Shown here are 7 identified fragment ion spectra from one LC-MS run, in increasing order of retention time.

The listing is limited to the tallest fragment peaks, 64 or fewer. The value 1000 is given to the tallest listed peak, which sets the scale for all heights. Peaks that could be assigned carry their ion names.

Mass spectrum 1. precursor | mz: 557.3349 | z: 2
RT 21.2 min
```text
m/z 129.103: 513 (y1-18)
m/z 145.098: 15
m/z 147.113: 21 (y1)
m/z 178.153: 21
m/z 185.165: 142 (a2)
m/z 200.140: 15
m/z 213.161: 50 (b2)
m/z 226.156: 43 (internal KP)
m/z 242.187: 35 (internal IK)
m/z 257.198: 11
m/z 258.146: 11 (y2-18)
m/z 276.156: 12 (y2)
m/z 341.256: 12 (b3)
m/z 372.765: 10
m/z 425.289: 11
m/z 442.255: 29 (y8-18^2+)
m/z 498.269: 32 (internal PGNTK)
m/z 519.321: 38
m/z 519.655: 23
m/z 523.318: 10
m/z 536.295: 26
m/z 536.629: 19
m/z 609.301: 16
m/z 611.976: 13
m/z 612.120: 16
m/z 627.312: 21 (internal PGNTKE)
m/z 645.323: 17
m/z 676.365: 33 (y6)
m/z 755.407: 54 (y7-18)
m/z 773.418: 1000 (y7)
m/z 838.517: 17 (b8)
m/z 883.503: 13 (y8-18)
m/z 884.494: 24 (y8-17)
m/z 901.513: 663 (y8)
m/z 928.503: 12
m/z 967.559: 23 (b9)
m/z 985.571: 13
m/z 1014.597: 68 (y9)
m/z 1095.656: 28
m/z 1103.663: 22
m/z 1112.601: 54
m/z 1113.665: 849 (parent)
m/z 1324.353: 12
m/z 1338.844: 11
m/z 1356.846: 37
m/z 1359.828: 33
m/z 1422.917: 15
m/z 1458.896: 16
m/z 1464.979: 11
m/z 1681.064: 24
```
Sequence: VIKPGNTKEK
Confidence: 0.99
Could also be: n/a
Theoretical neutral mass: 1112.6554 Da
Bonds covered: 6 of 9
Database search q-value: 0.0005
Source protein: F-box only protein 46 (FBXO46, Q6PJ61)
Residues the ladder does not order: G5-K8

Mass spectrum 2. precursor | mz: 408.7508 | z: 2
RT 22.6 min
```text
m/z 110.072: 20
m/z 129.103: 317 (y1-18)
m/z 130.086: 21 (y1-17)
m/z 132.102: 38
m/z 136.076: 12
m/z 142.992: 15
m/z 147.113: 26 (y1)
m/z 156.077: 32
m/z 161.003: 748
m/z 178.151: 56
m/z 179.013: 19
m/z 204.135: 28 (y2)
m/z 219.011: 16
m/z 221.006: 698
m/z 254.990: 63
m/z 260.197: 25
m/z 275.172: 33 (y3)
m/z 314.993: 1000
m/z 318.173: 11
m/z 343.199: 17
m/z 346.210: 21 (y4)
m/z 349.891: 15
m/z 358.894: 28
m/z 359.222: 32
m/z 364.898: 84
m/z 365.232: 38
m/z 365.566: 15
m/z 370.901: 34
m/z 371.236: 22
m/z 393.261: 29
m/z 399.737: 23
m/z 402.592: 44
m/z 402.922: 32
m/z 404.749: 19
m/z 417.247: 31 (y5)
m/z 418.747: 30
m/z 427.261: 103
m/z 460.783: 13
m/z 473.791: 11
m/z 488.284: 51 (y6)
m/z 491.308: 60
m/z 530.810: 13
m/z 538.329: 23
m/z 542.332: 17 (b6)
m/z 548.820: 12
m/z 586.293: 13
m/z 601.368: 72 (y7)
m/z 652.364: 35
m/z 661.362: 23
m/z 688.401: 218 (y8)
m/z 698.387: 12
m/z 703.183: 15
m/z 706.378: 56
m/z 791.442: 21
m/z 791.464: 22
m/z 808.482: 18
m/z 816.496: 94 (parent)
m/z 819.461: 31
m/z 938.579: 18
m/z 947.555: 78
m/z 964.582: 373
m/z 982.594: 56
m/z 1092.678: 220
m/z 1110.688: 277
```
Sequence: KSLAAAAGK
Confidence: 0.90
Could also be: n/a
Theoretical neutral mass: 815.4865 Da
Bonds covered: 8 of 8
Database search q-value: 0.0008
Source protein: Somatostatin (SST, P61278)
Residues the ladder does not order: none

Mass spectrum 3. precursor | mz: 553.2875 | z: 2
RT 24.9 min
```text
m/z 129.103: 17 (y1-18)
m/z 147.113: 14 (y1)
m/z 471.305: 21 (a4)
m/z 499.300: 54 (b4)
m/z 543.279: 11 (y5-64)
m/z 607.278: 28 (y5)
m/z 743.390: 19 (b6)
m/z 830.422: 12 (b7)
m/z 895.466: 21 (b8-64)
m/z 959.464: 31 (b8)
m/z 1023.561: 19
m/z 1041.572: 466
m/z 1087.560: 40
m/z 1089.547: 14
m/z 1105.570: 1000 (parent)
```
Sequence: RTQIPM[Oxidation]SEK
Confidence: 0.90
Could also be: n/a
Theoretical neutral mass: 1104.5597 Da
Bonds covered: 4 of 8
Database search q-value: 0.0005
Source protein: Ras association domain-containing protein 6 (RASSF6, Q6ZTQ3)
Residues the ladder does not order: R1-I4, P5-M6

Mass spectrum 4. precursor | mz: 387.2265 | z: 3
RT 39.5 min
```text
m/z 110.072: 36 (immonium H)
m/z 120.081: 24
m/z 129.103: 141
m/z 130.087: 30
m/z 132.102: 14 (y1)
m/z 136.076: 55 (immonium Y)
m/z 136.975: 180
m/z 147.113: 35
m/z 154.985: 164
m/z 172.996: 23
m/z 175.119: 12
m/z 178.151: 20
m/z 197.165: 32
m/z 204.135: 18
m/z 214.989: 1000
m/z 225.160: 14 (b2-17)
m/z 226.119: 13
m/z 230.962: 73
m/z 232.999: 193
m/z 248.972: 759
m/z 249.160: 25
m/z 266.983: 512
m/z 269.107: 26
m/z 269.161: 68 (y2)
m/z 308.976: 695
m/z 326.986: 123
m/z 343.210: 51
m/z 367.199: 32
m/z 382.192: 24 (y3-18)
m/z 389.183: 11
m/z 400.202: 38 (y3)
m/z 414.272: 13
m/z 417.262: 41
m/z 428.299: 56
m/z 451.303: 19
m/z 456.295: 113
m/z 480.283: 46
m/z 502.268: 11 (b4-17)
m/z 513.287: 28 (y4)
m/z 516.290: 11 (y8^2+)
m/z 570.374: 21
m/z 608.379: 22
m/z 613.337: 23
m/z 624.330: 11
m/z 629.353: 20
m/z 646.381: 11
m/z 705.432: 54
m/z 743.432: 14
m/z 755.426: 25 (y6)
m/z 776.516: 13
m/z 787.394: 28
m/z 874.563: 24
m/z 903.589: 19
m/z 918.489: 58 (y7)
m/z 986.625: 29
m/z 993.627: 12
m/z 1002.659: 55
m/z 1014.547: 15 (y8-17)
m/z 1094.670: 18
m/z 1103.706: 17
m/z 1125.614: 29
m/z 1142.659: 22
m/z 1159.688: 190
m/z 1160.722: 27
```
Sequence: KIYNKIMHL
Confidence: 0.90
Could also be: n/a
Theoretical neutral mass: 1158.6583 Da
Bonds covered: 7 of 8
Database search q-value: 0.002
Source protein: ATP-binding cassette sub-family C member 8 (ABCC8, Q09428)
Residues the ladder does not order: N4-K5

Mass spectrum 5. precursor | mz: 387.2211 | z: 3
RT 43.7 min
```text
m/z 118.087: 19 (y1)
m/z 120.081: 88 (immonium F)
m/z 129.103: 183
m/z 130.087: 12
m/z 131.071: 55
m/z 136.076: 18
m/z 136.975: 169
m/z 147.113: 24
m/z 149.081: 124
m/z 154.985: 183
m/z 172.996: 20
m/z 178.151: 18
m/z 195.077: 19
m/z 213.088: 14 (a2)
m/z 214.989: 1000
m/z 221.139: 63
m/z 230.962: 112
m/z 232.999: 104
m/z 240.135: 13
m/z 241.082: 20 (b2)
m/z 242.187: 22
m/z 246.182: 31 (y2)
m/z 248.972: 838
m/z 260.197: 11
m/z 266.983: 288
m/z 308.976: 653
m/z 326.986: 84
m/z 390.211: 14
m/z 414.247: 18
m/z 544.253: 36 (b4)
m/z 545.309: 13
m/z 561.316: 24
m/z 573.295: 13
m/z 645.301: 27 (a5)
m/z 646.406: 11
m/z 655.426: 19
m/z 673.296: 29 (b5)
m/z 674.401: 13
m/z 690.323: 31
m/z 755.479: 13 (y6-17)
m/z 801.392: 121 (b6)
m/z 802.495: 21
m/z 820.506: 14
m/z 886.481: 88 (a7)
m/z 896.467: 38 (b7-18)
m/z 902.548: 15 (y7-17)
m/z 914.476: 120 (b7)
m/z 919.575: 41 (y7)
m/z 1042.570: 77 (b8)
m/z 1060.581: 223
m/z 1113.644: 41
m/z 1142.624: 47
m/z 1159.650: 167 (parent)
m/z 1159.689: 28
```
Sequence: [Gln->pyro-Glu]-QEFREKIKV
Confidence: 0.90
Could also be: n/a
Theoretical neutral mass: 1158.6397 Da
Bonds covered: 6 of 8
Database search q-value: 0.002
Source protein: E3 ubiquitin-protein ligase TRIM13 (TRIM13, O60858)
Residues the ladder does not order: Q1-E2, F3-R4

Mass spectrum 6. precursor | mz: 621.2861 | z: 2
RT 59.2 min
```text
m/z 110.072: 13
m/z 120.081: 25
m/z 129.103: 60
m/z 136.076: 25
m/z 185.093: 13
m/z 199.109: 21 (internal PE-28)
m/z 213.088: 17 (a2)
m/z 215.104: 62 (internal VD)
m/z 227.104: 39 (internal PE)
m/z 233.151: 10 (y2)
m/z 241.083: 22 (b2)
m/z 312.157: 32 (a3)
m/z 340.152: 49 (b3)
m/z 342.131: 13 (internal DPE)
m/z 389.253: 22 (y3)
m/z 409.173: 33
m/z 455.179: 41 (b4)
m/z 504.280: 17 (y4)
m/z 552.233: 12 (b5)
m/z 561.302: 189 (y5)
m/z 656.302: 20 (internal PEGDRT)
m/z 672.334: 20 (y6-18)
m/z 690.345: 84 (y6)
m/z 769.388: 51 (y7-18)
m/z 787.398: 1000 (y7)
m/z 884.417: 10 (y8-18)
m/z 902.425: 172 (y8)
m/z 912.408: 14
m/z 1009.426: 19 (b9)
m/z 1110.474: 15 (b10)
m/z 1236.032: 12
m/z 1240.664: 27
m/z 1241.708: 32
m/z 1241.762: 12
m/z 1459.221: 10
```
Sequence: [Gln->pyro-Glu]-QEVDPEGDRTI
Confidence: 0.99
Could also be: n/a
Theoretical neutral mass: 1240.5572 Da
Bonds covered: 9 of 10
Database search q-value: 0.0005
Source protein: Interferon-induced GTP-binding protein Mx1 (MX1, P20591)
Residues the ladder does not order: Q1-E2

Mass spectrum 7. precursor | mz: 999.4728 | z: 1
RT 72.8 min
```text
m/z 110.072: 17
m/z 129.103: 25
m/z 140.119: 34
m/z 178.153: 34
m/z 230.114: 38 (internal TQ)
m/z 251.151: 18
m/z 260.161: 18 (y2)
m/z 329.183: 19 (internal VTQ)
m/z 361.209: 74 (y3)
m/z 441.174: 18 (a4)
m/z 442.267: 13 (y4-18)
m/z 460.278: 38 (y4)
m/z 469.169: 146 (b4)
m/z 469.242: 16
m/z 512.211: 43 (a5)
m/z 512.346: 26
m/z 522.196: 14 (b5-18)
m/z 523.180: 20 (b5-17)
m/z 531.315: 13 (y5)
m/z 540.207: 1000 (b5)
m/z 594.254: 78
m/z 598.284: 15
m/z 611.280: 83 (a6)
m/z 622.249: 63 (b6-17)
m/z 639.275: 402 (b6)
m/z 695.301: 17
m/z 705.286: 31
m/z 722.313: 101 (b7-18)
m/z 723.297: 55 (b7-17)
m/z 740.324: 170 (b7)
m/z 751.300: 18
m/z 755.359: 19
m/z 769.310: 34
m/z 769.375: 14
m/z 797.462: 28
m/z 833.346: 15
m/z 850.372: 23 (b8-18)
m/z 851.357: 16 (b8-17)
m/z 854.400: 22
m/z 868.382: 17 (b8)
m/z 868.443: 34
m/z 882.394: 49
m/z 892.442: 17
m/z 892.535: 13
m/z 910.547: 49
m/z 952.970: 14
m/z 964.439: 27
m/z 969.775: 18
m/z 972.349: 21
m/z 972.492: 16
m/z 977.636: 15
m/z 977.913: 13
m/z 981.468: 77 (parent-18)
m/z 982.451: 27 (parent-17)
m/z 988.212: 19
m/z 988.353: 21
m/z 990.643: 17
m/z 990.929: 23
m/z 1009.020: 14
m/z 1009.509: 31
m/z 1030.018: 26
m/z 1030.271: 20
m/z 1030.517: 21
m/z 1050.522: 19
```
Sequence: [Gln->pyro-Glu]-QENNAVTQI
Confidence: 0.99
Could also be: n/a
Theoretical neutral mass: 998.4669 Da
Bonds covered: 5 of 8
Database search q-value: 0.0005
Source protein: LLGL scribble cell polarity complex component 2 (LLGL2, Q6P1M3)
Residues the ladder does not order: Q1-N4

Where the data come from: Sampled organism(s): Homo sapiens. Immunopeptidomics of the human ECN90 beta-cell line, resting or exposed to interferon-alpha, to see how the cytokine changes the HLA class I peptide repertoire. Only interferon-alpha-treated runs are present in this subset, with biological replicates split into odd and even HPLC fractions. Recorded for this sample: strain: ECN90 beta-cell line; material: pancreatic beta cells; treatment: interferon-alpha; fraction: even HPLC fractions pool. No protease was used to prepare these peptides. Instrument of acquisition: Q Exactive HF.